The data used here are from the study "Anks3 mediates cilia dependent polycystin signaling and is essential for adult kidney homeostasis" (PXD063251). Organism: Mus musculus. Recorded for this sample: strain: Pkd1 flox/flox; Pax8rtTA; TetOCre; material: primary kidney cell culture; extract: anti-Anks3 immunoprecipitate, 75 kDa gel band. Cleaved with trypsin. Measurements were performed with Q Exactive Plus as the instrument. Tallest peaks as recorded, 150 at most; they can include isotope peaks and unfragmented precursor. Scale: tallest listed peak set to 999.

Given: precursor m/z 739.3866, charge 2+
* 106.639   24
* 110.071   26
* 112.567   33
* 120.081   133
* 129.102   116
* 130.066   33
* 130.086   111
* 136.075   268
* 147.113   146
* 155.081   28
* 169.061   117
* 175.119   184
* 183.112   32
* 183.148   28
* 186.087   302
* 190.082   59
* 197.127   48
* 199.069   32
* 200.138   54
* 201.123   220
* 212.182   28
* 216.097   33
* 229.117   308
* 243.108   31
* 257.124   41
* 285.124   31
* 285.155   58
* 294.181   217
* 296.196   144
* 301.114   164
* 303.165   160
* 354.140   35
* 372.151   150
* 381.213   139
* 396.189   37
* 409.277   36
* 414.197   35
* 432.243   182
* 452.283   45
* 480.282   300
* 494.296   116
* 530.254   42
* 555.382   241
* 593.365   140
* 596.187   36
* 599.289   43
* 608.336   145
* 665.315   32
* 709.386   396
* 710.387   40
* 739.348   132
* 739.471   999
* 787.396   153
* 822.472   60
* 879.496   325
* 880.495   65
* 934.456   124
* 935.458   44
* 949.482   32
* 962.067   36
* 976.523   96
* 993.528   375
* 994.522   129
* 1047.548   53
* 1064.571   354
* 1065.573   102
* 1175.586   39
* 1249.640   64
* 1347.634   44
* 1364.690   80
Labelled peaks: F immonium = 120.081 | y1-H2O = 129.102 | y1-NH3 = 130.086 | y1 = 147.113 | internal GQ = 186.087 | a2 = 201.123 | internal TN = 216.097 | b2 = 229.117 | internal ANG = 243.108 | internal GQA = 257.124 | internal NGL = 285.155 | y2 = 294.181 | internal DGQ = 301.114 | internal DGQA = 372.151 | b4-H2O = 396.189 | b4 = 414.197 | y4 = 494.296 | y5 = 608.336 | y6 = 709.386 | y6 iso1 = 710.387 | y7 = 822.472 | y8 = 879.496 | y8 iso1 = 880.495 | y9-NH3 = 976.523 | y9 = 993.528 | y10-NH3 = 1047.548 | y10 = 1064.571 | y10 iso1 = 1065.573 | y11-NH3 = 1175.586 | y12 = 1249.640 | y13-NH3 = 1347.634 | y13 = 1364.690
Candidate peptides:
  IDGQANGLTNSLFK, probability 0.99
Modified residues: none
Monoisotopic mass: 1476.7573 Da
Error: +0.9 ppm
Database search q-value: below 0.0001
Order taken from the database: G3-Q4, S11-L12